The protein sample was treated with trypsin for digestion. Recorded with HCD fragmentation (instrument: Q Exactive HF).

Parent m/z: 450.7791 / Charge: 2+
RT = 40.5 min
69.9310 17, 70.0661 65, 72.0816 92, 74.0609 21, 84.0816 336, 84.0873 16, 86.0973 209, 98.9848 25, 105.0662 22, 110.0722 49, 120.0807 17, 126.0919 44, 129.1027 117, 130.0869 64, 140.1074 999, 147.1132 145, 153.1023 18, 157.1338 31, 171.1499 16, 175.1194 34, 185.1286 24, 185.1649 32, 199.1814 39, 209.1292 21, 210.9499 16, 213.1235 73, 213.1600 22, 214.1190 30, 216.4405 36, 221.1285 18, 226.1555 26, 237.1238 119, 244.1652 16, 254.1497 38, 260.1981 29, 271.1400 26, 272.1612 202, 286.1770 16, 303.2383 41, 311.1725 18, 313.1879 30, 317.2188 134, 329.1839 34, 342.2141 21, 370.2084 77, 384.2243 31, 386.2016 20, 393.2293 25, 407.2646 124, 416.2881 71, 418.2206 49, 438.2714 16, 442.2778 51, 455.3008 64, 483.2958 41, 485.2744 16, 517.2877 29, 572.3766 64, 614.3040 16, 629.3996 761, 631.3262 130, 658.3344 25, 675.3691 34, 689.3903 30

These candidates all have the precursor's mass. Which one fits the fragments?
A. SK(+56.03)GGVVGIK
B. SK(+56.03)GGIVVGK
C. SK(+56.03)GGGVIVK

The answer is A. Count of matched b and y ions: 11 for A, 7 for B and 7 for C.

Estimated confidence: 0.90
Peak labels: 72.0816 (immonium V), 84.0816 (immonium K-NH3), 86.0973 (immonium L/I), 129.1027 (y1-H2O), 130.0869 (y1-NH3), 147.1132 (y1), 214.1190 (internal GGV), 244.1652 (a2), 254.1497 (b2-H2O), 260.1981 (y2), 272.1612 (b2), 311.1725 (b3-H2O), 313.1879 (internal GGVV), 317.2188 (y3), 329.1839 (b3), 386.2016 (b4), 407.2646 (y8^2+), 416.2881 (y4), 485.2744 (b5), 572.3766 (y6), 629.3996 (y7)